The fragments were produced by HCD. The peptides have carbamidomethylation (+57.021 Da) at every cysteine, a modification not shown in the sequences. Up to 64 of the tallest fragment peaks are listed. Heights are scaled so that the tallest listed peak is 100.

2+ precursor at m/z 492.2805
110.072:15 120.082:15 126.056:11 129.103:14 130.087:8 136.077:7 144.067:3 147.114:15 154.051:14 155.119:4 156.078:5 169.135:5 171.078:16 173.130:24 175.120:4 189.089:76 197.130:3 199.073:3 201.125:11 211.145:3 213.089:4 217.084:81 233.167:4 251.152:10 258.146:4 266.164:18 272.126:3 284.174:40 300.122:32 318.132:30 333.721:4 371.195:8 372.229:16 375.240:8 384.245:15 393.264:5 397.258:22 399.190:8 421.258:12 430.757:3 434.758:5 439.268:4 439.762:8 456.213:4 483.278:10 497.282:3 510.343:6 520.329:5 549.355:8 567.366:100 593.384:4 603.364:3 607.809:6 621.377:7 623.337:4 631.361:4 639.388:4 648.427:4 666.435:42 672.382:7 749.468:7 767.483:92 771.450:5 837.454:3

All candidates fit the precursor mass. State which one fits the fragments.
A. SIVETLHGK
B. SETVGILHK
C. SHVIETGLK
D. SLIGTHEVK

SETVGILHK, listed as B.

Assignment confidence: 0.99
Marked peaks:
* 110.07 = immonium H
* 129.10 = y1-H2O
* 130.09 = y1-NH3
* 147.11 = y1
* 173.13 = internal-TV-CO
* 189.09 = a2
* 199.07 = b2-H2O
* 201.13 = internal-TV
* 217.08 = b2
* 251.15 = internal-LH
* 258.15 = internal-TVG
* 266.16 = y2-H2O
* 284.17 = y2
* 300.12 = b3-H2O
* 318.13 = b3
* 333.72 = y6++
* 375.24 = y7-H2O++
* 384.25 = y7++
* 397.26 = y3
* 399.19 = b4-H2O
* 421.26 = internal-GILH
* 439.76 = y8-H2O++
* 456.21 = b5-H2O
* 483.28 = precursor-H2O++
* 510.34 = y4
* 567.37 = y5
* 666.44 = y6
* 749.47 = y7-H2O
* 767.48 = y7
* 837.45 = b8